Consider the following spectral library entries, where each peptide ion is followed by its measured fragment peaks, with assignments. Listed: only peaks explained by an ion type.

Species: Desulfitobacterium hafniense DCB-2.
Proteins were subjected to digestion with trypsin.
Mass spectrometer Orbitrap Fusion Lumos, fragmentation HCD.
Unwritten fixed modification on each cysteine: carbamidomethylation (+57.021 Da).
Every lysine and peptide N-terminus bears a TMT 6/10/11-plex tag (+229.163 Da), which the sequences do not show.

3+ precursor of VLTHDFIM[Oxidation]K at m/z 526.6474
110.0722 : 37.28 "immonium H"
120.0818 : 5.36 "immonium F"
230.1722 : 18.82 "tag ion"
235.1098 : 6.04 "internal-DF-CO"
239.1159 : 1.37 "internal-TH"
253.0953 : 9.51 "internal-HD"
263.1050 : 2.42 "internal-DF"
286.7045 : 1.38 "y3-CH4SO(2+)"
301.2466 : 7.01 "a1"
318.7075 : 4.46 "y3(2+)"
329.2418 : 11.48 "b1"
331.7162 : 4.77 "b4-H2O(2+)"
340.7217 : 16.97 "b4(2+)"
354.1441 : 2.71 "internal-THD"
376.2796 : 20.70 "y1"
389.2303 : 3.36 "b5-H2O(2+)"
398.2357 : 100.00 "b5(2+)"
414.3319 : 1.71 "a2"
442.3271 : 21.62 "b2"
459.3175 : 52.54 "y2-CH4SO"
471.7707 : 10.61 "b6(2+)"
505.3096 : 5.01 "y2-H2O"
515.3809 : 4.10 "a3"
523.3165 : 19.51 "y2"
543.3758 : 51.37 "b3"
572.4026 : 24.73 "y3-CH4SO"
636.4019 : 7.06 "y3"
652.4407 : 2.53 "a4"
680.4359 : 3.55 "b4"
719.4722 : 16.85 "y4-CH4SO"
783.4714 : 3.87 "y4"
795.4637 : 11.70 "b5"
834.5002 : 11.61 "y5-CH4SO"
898.4994 : 2.81 "y5"
942.5333 : 2.80 "b6"
Conf.: 99%